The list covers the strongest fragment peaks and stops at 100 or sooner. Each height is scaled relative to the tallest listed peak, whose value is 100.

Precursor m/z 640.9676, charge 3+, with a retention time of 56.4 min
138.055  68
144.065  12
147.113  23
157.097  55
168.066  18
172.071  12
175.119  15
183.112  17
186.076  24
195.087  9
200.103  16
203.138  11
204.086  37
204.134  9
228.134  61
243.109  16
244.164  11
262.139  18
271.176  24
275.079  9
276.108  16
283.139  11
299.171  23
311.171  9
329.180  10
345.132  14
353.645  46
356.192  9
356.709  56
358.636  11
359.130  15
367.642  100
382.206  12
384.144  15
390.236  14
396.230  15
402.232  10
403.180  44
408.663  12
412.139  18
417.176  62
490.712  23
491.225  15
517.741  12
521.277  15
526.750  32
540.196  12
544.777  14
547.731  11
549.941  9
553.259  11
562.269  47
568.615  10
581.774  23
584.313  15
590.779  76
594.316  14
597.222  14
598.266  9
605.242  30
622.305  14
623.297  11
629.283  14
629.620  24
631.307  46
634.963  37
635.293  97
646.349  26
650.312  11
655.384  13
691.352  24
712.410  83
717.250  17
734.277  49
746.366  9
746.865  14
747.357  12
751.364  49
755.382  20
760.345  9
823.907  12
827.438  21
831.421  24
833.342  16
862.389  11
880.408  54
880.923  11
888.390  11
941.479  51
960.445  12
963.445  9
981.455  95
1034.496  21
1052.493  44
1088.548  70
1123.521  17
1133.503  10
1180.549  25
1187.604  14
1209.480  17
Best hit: C[Carbamidomethyl]GGHQGHVFNDGPRPTGK
Reliability: high
Error: +0.0 ppm; Backbone bonds with an ion: 15 of 17; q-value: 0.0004; Order taken from the database: P13-R14, P15-T16
Peak annotations: 147.113 y1 | 195.087 int. GH | 204.134 y2 | 275.079 b3 | 356.709 y7++ | 358.636 b7-H2O++ | 359.130 b7-NH3++ | 367.642 b7++ | 384.144 a4 | 402.232 y4 | 408.663 b8-NH3++ | 412.139 b4 | 417.176 b8++ | 490.712 b9++ | 540.196 b5 | 544.777 y10++ | 547.731 b10++ | 568.615 y16+++ | 594.316 y11++ | 597.222 b6 | 605.242 b11++ | 634.963 precursor-H2O+++ | 635.293 precursor-NH3+++ | 655.384 y6 | 691.352 y13++ | 712.410 y7 | 717.250 b7-NH3 | 734.277 b7 | 746.366 y14-H2O++ | 746.865 y14-NH3++ | 755.382 y14++ | 823.907 y15++ | 827.438 y8 | 833.342 b8 | 880.923 y17++ | 941.479 y9 | 1088.548 y10 | 1187.604 y11 | 1209.480 b11
Another precursor seems to contribute: VGAATETEMKDK, charge 2, m/z 640.31; its peaks: 157.097 b2 | 228.134 b3 | 262.139 y2 | 299.171 b4 | 390.236 y3 | 521.277 y4 | 751.364 y6 | 880.408 y7 | 981.455 y8 | 1052.493 y9 | 1123.521 y10 | 1180.549 y11

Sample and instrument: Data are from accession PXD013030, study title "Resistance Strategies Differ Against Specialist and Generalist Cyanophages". Sample details: organism: Synechococcus; treatment: cyanophage infection. Proteins were digested with trypsin. MS/MS on Q Exactive, fragmentation by HCD.